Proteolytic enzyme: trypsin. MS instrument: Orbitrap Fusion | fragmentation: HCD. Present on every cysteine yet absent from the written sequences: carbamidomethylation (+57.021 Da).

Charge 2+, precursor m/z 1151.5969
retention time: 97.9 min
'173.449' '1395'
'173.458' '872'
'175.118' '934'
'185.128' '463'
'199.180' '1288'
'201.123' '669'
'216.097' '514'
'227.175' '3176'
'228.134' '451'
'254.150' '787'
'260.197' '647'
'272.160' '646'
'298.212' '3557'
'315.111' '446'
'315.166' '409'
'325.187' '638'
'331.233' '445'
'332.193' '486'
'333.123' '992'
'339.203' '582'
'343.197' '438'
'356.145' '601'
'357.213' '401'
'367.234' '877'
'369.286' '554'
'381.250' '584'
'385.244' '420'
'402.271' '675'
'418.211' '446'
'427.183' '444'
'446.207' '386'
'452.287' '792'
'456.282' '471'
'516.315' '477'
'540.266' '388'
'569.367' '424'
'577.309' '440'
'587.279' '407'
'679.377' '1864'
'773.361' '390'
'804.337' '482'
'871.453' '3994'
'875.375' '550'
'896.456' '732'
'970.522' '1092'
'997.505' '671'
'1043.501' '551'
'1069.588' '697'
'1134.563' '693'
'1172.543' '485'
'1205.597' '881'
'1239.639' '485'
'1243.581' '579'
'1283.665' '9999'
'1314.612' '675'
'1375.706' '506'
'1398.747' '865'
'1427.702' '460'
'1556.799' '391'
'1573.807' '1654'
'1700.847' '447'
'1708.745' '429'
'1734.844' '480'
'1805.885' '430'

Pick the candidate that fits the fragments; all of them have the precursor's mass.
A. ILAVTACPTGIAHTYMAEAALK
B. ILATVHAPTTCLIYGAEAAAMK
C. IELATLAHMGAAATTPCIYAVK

Answer: A
Ion types: b and y; matched: 13 for A, 2 for B and 0 for C.

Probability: 99%
Ion assignments: 298.212: b3, 227.175: b2, 1573.807: y15, 199.180: a2, 333.123: int(TAC), 1205.597: y11, 254.150: int(AVT-H2O), 896.456: y8, 1134.563: y10, 402.271: y4, 997.505: y9, 260.197: y2, 272.160: int(AVT), 1375.706: y13, 1700.847: b16, 315.111: int(TAC-H2O), 331.233: y3, 577.309: int(PTGIAH), 343.197: int(AVTA), 569.367: b6, 385.244: y4-NH3